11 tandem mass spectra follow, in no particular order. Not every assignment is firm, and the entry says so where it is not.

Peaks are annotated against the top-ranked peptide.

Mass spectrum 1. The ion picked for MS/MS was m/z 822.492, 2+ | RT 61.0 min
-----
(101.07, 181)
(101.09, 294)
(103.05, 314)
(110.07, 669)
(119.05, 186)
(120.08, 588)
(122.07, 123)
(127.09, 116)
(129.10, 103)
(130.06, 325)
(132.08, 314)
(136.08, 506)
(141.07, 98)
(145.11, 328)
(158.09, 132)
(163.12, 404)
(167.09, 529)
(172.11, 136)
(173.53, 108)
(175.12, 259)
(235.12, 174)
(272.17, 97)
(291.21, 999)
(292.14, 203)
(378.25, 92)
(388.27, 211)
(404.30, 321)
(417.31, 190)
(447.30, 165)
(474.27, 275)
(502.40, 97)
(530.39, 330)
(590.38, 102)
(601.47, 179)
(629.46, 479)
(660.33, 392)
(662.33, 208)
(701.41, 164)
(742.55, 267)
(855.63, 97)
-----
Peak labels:
145.11	cleaved tag
158.09	y1-NH3
175.12	y1
417.31	b1
474.27	y3
502.40	a2
530.39	b2
601.47	a3
629.46	b3
660.33	y5
742.55	b4
855.63	b5
Putative IDs:
- [iTRAQ4plex]-K[iTRAQ4plex]LVILEGELE[Carbamidomethyl]R (70%)

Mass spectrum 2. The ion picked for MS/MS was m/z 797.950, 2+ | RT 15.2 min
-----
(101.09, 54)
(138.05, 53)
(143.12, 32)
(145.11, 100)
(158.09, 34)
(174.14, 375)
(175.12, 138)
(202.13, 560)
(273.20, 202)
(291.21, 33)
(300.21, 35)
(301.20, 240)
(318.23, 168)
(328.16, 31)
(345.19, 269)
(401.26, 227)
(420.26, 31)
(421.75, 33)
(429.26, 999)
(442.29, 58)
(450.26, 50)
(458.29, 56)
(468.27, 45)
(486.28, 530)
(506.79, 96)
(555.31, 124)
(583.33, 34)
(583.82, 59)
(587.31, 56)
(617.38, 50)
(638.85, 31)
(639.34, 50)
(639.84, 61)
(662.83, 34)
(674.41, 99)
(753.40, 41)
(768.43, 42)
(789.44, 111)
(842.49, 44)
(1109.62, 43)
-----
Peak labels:
145.11	cleaved tag
158.09	y1-NH3
174.14	a1
175.12	y1
202.13	b1
273.20	a2
301.20	b2
328.16	y3-NH3
345.19	y3
401.26	a3
421.75	y7²⁺
429.26	b3
450.26	y8²⁺
458.29	a4
468.27	b4-H2O
486.28	b4
506.79	y9²⁺
555.31	y10²⁺
583.33	b5
583.82	y11²⁺
617.38	y4
639.34	y12-NH3²⁺
639.84	y12-NH3²⁺ M+1
674.41	y5
753.40	b7
789.44	prec-NH3²⁺
842.49	y7
1109.62	y10
Putative IDs:
- [iTRAQ4plex]-GVQGPP[Oxidation]GPAGK[iTRAQ4plex]P[Oxidation]GR (75%)

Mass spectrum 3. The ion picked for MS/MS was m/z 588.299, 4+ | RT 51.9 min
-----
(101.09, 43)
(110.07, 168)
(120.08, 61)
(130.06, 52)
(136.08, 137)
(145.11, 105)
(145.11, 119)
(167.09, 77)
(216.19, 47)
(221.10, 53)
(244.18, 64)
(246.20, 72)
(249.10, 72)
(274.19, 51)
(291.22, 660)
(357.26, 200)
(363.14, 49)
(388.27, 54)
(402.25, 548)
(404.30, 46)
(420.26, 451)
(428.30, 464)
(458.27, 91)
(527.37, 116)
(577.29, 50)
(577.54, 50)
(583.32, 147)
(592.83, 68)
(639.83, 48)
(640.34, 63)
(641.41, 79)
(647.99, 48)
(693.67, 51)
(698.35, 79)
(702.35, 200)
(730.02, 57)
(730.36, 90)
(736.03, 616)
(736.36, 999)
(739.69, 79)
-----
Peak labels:
110.07	immonium H
136.08	immonium Y
216.19	a1
244.18	b1
274.19	y1-NH3
291.22	y1
357.26	b2
402.25	y2-H2O
420.26	y2
428.30	b3
527.37	b4
583.32	y3
639.83	b10²⁺
640.34	b10²⁺ M+1
641.41	b5
698.35	y4
Putative IDs:
- [iTRAQ4plex]-VLAVNQENEHLMEDYEK[iTRAQ4plex] with an M+1 precursor (98%)
Calculated monoisotopic mass: 2348.1562 Da
Bonds covered: 10 of 16
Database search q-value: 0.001
Organism: Homo sapiens

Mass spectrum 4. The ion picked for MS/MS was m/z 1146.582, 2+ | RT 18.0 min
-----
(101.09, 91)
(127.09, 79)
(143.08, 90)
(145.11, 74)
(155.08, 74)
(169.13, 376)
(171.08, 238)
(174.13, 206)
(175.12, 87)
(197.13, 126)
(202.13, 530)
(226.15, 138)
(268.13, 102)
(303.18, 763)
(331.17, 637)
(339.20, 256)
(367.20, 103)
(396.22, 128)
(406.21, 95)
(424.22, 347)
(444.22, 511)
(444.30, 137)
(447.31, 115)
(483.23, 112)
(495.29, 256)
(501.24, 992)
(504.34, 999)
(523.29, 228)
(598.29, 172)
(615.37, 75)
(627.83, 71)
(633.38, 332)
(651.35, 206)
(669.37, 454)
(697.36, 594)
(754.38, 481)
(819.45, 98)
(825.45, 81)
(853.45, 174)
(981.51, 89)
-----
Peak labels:
127.09	int(GP-CO)
143.08	int(P[Oxidation]G-CO)
145.11	cleaved tag
155.08	int(GP)
169.13	int(PV-CO)
171.08	int(P[Oxidation]G)
174.13	a1
175.12	y1
197.13	int(PV)
202.13	b1
268.13	int(P[Oxidation]GP)
303.18	a2
331.17	b2
367.20	int(P[Oxidation]GPV)
424.22	int(P[Oxidation]GPVG)
444.22	b3
447.31	y2
483.23	b4-H2O
501.24	b4
504.34	y3
523.29	int(P[Oxidation]GPVGV)
598.29	b5
615.37	y4-H2O
627.83	y11²⁺
633.38	y4
669.37	a6
697.36	b6
754.38	b7
819.45	y6
825.45	a8
853.45	b8
981.51	b9
Putative IDs:
- [iTRAQ4plex]-GEP[Oxidation]GPVGVQGPP[Oxidation]GPAGEEGK[iTRAQ4plex]R (35%)

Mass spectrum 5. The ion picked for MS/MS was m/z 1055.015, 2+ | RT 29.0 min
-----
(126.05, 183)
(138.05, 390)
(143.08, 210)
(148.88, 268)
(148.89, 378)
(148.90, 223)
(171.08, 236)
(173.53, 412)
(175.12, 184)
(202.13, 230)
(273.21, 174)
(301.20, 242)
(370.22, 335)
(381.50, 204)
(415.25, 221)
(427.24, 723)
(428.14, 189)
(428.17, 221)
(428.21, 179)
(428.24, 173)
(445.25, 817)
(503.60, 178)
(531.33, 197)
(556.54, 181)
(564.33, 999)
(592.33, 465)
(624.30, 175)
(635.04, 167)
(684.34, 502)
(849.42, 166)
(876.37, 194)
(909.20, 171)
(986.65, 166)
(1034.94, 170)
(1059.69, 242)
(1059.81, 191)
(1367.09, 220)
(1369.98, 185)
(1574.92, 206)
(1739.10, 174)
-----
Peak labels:
175.12	y1
202.13	b1
273.21	a2
301.20	b2
370.22	b3-H2O
427.24	b4-H2O
445.25	b4
564.33	a5
592.33	b5
684.34	y7
Putative IDs:
- [iTRAQ4plex]-GVSGFP[Oxidation]GADGIP[Oxidation]GHP[Oxidation]GQGGPR (35%)

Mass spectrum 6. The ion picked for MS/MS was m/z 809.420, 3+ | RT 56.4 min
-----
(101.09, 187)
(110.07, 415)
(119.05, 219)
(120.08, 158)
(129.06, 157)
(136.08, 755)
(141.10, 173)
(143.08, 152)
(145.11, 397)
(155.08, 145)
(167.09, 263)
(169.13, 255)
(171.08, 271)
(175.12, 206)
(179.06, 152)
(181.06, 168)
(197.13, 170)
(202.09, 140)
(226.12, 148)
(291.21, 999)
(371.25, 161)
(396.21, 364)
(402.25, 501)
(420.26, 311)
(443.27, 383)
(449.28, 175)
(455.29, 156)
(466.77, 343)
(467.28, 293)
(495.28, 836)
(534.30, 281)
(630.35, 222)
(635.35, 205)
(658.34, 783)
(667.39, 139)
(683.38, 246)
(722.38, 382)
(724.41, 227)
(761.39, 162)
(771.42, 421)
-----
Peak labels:
110.07	immonium H
136.08	immonium Y
145.11	cleaved tag
169.13	int(PV-CO)
197.13	int(PV)
291.21	y1
396.21	b2
402.25	y2-H2O
420.26	y2
467.28	a3
495.28	b3
534.30	y3
630.35	a4
635.35	y4
658.34	b4
722.38	y5
771.42	b5
Putative IDs:
- [iTRAQ4plex]-HNVYIN[Deamidated]GITYTPVSSTNEK[iTRAQ4plex] (70%)
- [iTRAQ4plex]-HNVYINGITYTPVSSTNEK[iTRAQ4plex] with an M+1 precursor (10%)

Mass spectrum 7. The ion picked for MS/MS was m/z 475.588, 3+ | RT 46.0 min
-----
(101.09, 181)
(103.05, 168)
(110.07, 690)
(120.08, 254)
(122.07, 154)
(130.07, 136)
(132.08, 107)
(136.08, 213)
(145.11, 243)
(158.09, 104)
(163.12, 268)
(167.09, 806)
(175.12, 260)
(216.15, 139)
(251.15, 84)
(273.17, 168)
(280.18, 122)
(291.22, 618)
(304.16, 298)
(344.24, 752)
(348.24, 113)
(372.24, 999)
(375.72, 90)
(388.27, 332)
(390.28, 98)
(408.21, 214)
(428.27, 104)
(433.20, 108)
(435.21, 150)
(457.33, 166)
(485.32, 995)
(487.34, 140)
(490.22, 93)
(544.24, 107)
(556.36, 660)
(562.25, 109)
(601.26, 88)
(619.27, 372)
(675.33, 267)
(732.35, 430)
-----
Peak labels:
110.07	immonium H
145.11	cleaved tag
158.09	y1-NH3
175.12	y1
216.15	b1
273.17	b2
304.16	y2
344.24	a3
372.24	b3
375.72	b6²⁺
433.20	y3
435.21	y6²⁺
457.33	a4
485.32	b4
544.24	y4-H2O
556.36	b5
562.25	y4
675.33	y5
Putative IDs:
- [iTRAQ4plex]-AGVLAH[Carbamidomethyl]LEEER (40%)
- [iTRAQ4plex]-AGVLAHLE[Carbamidomethyl]EER (15%)
- [iTRAQ4plex]-AGVLAHLEE[Carbamidomethyl]ER (15%)

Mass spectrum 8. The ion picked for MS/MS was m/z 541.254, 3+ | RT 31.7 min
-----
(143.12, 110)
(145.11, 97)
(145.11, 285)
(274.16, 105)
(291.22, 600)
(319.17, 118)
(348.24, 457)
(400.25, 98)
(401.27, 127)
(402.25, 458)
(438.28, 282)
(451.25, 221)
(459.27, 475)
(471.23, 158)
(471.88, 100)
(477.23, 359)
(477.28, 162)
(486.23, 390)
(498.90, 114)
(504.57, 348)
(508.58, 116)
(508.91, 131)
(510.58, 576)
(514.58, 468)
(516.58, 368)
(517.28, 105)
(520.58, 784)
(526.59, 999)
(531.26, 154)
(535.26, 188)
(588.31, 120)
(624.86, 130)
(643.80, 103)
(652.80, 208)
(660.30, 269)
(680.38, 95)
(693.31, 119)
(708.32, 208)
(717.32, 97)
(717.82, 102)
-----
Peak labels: -
Putative IDs: none found

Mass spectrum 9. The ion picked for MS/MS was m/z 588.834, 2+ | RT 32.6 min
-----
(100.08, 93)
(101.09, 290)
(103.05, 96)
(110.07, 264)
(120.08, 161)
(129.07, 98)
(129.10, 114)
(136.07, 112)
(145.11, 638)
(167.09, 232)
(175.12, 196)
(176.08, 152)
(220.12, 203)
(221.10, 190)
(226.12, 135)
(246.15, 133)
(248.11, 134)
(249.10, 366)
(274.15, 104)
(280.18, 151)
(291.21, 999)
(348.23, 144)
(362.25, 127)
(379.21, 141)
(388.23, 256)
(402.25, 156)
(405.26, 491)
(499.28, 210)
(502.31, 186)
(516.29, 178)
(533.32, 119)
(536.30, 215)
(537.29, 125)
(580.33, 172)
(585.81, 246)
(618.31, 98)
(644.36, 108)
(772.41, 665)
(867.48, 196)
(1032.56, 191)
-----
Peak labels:
120.08	immonium F
145.11	cleaved tag
291.21	y1
388.23	y2-NH3
405.26	b2
516.29	b3
533.32	y3
580.33	prec-NH3²⁺
644.36	b4
772.41	b5
867.48	y6-H2O
Putative IDs:
- [iTRAQ4plex]-FLE[Dehydrated]QQNK[iTRAQ4plex] (85%)
Calculated monoisotopic mass: 1175.6542 Da
Bonds covered: 5 of 6
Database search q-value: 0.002

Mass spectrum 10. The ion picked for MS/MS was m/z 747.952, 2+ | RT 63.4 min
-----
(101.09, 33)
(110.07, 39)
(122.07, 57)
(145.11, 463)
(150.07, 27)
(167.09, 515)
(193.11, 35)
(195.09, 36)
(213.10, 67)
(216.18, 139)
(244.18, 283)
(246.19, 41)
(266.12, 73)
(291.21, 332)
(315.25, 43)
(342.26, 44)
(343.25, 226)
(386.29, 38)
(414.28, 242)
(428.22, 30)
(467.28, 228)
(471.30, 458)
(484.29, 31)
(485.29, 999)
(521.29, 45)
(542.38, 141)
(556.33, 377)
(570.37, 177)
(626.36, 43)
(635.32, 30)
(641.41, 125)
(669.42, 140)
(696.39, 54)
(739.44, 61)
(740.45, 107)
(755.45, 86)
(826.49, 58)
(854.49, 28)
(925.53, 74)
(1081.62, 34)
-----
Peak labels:
110.07	immonium H
145.11	cleaved tag
216.18	a1
244.18	b1
266.12	int(AH[Carbamidomethyl])
291.21	y1
315.25	a2
343.25	b2
386.29	a3
414.28	b3
467.28	y2-H2O
471.30	b4
485.29	y2
542.38	a5
556.33	y3
570.37	b5
626.36	y11²⁺
641.41	b6
669.42	y4
739.44	prec-NH3²⁺
740.45	y5
755.45	b7
826.49	b8
854.49	y6
925.53	y7
1081.62	y9
Putative IDs:
- [iTRAQ4plex]-VVAGVANALAH[Carbamidomethyl]K[iTRAQ4plex] (90%)
Calculated monoisotopic mass: 1493.8922 Da
Bonds covered: 11 of 11
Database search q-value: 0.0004

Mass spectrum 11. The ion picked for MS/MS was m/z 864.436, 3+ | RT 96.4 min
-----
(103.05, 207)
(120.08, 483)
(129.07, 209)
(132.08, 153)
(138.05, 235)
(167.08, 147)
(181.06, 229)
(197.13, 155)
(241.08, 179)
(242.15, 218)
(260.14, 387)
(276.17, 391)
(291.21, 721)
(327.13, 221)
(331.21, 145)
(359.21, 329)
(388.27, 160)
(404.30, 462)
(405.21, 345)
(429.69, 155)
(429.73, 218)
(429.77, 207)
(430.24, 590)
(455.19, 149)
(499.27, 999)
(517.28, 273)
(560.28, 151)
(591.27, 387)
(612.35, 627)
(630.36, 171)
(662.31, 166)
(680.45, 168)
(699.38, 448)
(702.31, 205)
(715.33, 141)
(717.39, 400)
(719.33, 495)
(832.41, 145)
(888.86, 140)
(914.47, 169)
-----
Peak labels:
242.15	int(QL)
260.14	b1
276.17	y2
331.21	a2
359.21	b2
405.21	y3
430.24	b3
499.27	b4-H2O
517.28	b4
591.27	y4
612.35	b5-H2O
630.36	b5
699.38	b6-H2O
702.31	y5-NH3
717.39	b6
719.33	y5
832.41	y6
914.47	b8-H2O
Putative IDs:
- [iTRAQ4plex]-DVASLSSQLQDTQELLQE[Carbamidomethyl]ETR (65%)
- [iTRAQ4plex]-DVASLSSQLQDTQELLQEE[Carbamidomethyl]TR (10%)

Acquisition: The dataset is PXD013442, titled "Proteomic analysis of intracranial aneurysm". Organism of origin: Homo sapiens. Conditions of this sample: material: brain vessel tissue; groups in itraq mix: control and three intracranial aneurysm subgroups (pooled). Peptides were produced with trypsin as the protease. Spectra from LTQ Orbitrap, fragmentation method HCD.